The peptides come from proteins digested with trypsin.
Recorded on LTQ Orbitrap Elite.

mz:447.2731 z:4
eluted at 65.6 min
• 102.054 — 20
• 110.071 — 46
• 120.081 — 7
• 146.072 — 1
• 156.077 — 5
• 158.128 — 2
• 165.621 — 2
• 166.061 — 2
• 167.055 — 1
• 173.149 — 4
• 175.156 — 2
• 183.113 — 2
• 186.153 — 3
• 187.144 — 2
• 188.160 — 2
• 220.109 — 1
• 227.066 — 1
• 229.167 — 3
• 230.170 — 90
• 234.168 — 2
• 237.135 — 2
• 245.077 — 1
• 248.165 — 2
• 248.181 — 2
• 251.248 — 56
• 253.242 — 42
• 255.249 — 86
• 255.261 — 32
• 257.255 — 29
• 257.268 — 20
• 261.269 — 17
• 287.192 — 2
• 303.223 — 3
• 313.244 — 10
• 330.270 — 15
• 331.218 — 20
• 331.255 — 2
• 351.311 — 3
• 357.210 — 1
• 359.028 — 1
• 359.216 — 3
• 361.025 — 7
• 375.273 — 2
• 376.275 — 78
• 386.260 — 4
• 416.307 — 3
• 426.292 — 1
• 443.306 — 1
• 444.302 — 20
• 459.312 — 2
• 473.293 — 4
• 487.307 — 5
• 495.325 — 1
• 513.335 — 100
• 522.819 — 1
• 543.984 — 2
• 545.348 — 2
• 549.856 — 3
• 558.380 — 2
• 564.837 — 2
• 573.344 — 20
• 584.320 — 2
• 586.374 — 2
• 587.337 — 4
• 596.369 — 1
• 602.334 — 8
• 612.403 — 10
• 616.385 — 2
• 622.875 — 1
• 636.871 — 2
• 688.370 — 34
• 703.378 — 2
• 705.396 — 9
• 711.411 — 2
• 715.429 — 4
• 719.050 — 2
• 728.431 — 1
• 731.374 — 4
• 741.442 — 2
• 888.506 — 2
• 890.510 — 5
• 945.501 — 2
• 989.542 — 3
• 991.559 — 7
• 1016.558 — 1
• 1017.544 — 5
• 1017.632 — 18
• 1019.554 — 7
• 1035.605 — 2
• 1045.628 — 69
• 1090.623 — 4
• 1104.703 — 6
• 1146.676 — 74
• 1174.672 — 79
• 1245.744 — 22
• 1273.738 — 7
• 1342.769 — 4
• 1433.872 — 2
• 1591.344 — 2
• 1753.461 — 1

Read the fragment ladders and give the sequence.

At charge 4+, a precursor m/z of 447.2731 gives a neutral mass of 1785.063 Da.

y series (read from the C-terminus; start 19.018, water plus a proton):
y1 376.275: +357.257 = K(+229.16)
y2 513.335: +137.060 = H
y3 612.403: +99.068 = V
y4 741.442: +129.039 = E
y 1342.769: +601.327 = an open gap
How far from the last y ion to MH+? 443.30 = a gap consistent with L/I + T, after taking off the terminal +229.16

We read the b series from the N-terminus, starting from a proton (1.007):
b1 331.218: +330.211 = T with the terminal +229.16
b2 444.302: +113.084 = L/I
b3 573.344: +129.042 = E
b4 688.370: +115.026 = D
b5 1045.628: +357.258 = K(+229.16)
b6 1174.672: +129.044 = E
b7 1273.738: +99.066 = V
Remaining mass between the last b ion and MH+ - H2O: 494.32 = a gap consistent with H + K(+229.16)

The match is [TMT6plex]-TLEDK[TMT6plex]EVHK[TMT6plex] (calculated mass 1785.060 Da). The masses do not tell L from I, so that choice is not read from the ladders.

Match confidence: confident, 99%
Ions assigned:
- 102.05: immonium E
- 110.07: immonium H
- 227.07: internal ED-H2O
- 230.17: cleaved tag
- 237.14: internal VH
- 245.08: internal ED
- 303.22: a1
- 331.22: b1
- 376.28: y1
- 416.31: a2
- 426.29: b2-H2O
- 444.30: b2
- 459.31: internal K[TMT6plex]E-CO
- 473.29: internal DK[TMT6plex]
- 487.31: internal K[TMT6plex]E
- 495.33: y2-H2O
- 513.34: y2
- 545.35: a3
- 549.86: y5²⁺
- 573.34: b3
- 584.32: internal EDK[TMT6plex]-H2O
- 586.37: internal K[TMT6plex]EV
- 602.33: internal EDK[TMT6plex]
- 612.40: y3
- 688.37: b4
- 728.43: y8²⁺
- 731.37: internal EDK[TMT6plex]E
- 741.44: y4
- 1017.63: a5
- 1045.63: b5
- 1146.68: a6
- 1174.67: b6
- 1245.74: a7
- 1273.74: b7
- 1342.77: y7